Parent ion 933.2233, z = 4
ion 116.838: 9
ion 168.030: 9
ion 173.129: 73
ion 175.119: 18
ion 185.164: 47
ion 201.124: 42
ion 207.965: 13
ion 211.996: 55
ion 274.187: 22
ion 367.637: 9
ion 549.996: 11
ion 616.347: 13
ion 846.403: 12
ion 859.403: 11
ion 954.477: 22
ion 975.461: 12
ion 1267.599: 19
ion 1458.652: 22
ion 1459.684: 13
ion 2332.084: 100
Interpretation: TVEAELDTILLSIPNIPHESVPVGETEDDNVEVR (60%)
Marked peaks: y1+ = 175.12; y2+ = 274.19; y5+ = 616.35; y7+ = 846.40; y13+ = 1458.65; y21+ = 2332.08; b2+ = 201.12; b8+ = 859.40; b9-H2O+ = 954.48; a2+ = 173.13

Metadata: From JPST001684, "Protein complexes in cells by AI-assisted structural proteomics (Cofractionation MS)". The sample comes from Bacillus subtilis subsp. subtilis str. 168. Recorded for this sample: strain: 168. The protein sample was treated with trypsin for digestion. Instrument | Q Exactive.